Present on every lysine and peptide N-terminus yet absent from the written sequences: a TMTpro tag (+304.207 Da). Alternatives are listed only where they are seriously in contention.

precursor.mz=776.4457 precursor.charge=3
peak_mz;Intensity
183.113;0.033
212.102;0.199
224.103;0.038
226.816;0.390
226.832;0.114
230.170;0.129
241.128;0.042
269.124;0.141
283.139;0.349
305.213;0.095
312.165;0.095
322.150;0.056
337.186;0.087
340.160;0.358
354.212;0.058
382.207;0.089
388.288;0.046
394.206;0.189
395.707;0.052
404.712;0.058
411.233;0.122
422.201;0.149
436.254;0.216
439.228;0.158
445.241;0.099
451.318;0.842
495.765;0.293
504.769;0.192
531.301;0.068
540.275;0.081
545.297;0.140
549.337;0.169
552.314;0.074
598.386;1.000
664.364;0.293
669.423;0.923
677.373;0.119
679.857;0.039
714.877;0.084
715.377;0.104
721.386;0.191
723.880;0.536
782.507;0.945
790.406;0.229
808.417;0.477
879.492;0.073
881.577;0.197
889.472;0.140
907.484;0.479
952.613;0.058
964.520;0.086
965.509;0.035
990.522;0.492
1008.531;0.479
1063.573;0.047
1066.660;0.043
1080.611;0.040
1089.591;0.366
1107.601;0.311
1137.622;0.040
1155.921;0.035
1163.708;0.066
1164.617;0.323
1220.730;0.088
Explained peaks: 451.318 = y1; 598.386 = y2; 669.423 = y3; 782.507 = y4; 881.577 = y5; 952.613 = y6; 1066.660 = y7; 1163.708 = y8; 1220.730 = y9; 436.254 = b1; 549.337 = b2; 664.364 = b3; 721.386 = b4; 808.417 = b5; 907.484 = b6; 1008.531 = b7; 1107.601 = b8; 1164.617 = b9; 790.406 = b5-H2O; 889.472 = b6-H2O; 990.522 = b7-H2O; 1089.591 = b8-H2O; 879.492 = a6; 212.102 = int(PN); 269.124 = int(GPN); 283.139 = int(PNA); 340.160 = int(GPNA); 382.207 = int(PNAV); 305.213 = whole tag
Best candidate: MIDGSVTVGPNAVLAFK, near certain
Error: -2.7 ppm | Matched intensity: 71% | Cleavages seen: 16 of 16 | Measured neutral mass: 2326.315 Da | Residues whose order the peaks leave open: none

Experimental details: The peptides result from digestion with trypsin. Instrument | Orbitrap Fusion Lumos.